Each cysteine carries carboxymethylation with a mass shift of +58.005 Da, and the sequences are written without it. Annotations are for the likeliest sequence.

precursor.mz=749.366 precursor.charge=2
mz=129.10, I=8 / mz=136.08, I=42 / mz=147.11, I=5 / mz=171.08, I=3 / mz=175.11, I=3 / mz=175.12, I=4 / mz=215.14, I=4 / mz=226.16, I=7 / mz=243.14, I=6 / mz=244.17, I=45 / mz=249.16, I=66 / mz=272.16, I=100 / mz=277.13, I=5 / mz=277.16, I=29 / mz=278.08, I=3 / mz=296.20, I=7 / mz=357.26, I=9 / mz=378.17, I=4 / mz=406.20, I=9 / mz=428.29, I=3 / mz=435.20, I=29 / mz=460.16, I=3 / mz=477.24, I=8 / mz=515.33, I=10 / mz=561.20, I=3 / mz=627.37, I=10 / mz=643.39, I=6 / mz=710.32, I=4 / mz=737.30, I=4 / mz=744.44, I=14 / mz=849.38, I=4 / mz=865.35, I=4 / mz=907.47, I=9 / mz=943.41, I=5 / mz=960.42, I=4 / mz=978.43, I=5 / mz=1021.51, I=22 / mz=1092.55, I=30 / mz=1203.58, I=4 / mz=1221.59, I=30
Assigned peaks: y1 +K = 147.11, y2 +P = 244.17, y3 +L = 357.26, y4 +A = 428.29, y5 +S = 515.33, y6 +Q = 643.39, y7 +T = 744.44, y8 +M[Dioxidation] = 907.47, y9 +N = 1021.51, y10 +A = 1092.55, y11 +E = 1221.59, b2 +YL = 277.16, b3 +E = 406.20, b4 +A = 477.24, y1-H2O = 129.10, y2-H2O = 226.16, y11-H2O = 1203.58, a2 = 249.16, int. LE-CO = 215.14, int. LE = 243.14, int. SAL = 272.16, int. NM[Dioxidation] = 278.08, Imm-Y = 136.08
First choice: YLEANM[Dioxidation]TQSALPK (confidence 90%)
Formula: C64H104N16O23S | Calculated monoisotopic mass: 1496.7181 Da | Bond coverage: 11 of 12 | Observed mass: 1496.717 Da

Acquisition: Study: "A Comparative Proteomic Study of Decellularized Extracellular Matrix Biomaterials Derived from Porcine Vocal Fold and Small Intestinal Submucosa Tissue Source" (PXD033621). The biological material was derived from Sus scrofa. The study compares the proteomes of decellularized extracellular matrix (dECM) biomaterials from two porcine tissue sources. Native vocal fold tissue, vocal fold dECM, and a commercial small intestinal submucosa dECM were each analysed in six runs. The sample: material: small intestinal submucosa; treatment: decellularized (commercial). The peptides come from proteins digested with trypsin. The mass spectrometer was Orbitrap Fusion.